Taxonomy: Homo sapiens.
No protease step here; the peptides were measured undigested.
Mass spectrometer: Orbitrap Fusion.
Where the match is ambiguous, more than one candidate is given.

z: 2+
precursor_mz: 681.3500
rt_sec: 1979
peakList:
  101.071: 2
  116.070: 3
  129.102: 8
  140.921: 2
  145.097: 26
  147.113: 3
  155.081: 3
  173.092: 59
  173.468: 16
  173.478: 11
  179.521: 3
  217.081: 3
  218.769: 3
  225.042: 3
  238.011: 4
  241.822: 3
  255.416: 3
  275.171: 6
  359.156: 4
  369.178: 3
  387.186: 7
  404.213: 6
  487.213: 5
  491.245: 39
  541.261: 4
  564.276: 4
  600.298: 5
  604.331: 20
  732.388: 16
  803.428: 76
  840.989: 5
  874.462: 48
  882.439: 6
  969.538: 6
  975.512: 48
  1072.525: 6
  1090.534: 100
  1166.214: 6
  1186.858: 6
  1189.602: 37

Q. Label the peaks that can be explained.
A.
y1: 147.113
y2: 275.171
y3: 404.213
y4: 491.245
y5: 604.331
y6: 732.388
y7: 803.428
y8: 874.462
y9: 975.512
y10: 1090.534
y11: 1189.602
b2: 173.092
b4: 387.186
y1-H2O: 129.102
y10-H2O: 1072.525
b2-H2O: 155.081
b4-H2O: 369.178
b6-H2O: 541.261
a2: 145.097
internal DT: 217.081
internal DTAA: 359.156
immonium Q: 101.071

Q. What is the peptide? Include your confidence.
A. TAVDTAAQISEQK
Probability: 0.99

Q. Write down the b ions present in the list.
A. b2 and b4.

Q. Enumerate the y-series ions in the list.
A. y1, y2, y3, y4, y5, y6, y7, y8, y9, y10 and y11.

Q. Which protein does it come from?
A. HLA class I histocompatibility antigen, alpha chain E (HLA-E, P13747), residues 155 to 167.